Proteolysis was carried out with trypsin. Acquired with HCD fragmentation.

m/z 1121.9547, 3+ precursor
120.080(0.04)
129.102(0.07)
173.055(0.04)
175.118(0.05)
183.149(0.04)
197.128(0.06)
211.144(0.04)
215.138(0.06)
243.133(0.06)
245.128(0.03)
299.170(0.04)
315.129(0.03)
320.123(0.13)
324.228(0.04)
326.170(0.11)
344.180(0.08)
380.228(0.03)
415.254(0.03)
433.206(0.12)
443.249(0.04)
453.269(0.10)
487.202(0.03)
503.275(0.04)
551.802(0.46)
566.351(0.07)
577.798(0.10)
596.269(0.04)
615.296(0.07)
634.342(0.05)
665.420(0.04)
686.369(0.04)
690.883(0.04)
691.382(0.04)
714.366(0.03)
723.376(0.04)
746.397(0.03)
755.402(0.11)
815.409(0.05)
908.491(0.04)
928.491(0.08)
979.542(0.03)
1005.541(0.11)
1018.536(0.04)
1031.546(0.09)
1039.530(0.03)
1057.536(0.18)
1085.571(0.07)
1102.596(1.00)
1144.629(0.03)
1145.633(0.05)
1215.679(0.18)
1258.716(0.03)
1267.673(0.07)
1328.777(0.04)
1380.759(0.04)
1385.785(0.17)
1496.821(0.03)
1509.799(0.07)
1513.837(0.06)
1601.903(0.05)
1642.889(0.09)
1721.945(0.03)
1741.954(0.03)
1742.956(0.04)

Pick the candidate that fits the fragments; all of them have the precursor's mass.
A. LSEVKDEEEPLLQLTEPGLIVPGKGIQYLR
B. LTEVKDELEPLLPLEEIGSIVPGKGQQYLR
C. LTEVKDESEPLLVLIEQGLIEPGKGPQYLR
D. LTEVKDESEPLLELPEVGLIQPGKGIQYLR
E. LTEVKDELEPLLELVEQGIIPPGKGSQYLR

LTEVKDELEPLLELVEQGIIPPGKGSQYLR, option E.

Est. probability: 0.99
Identified fragments:
- 175.118: y1
- 723.376: y6
- 908.491: y8
- 1005.541: y9
- 503.275: y9++
- 1102.596: y10
- 551.802: y10++
- 1215.679: y11
- 1385.785: y13
- 1513.837: y14
- 1642.889: y15
- 1741.954: y16
- 215.138: b2
- 344.180: b3
- 443.249: b4
- 686.369: b6
- 815.409: b7
- 928.491: b8
- 1057.536: b9
- 577.798: b10++
- 1267.673: b11
- 634.342: b11++
- 1380.759: b12
- 690.883: b12++
- 1509.799: b13
- 755.402: b13++
- 1721.945: b15
- 1018.536: b18++
- 1085.571: y10-NH3
- 1496.821: y14-NH3
- 1145.633: y21-NH3++
- 197.128: b2-H2O
- 326.170: b3-H2O
- 1039.530: b9-H2O
- 746.397: b13-H2O++
- 415.254: a4
- 183.149: internal PL-CO
- 211.144: internal PL
- 243.133: internal EL
- 299.170: internal QGI
- 315.129: internal EQG
- 324.228: internal PLL
- 380.228: internal PPGK
- 453.269: internal LEPL
- 487.202: internal DELE
- 566.351: internal PLLEL
- 665.420: internal PLLELV
- 691.382: b12++ isotope
- 1742.956: y16 isotope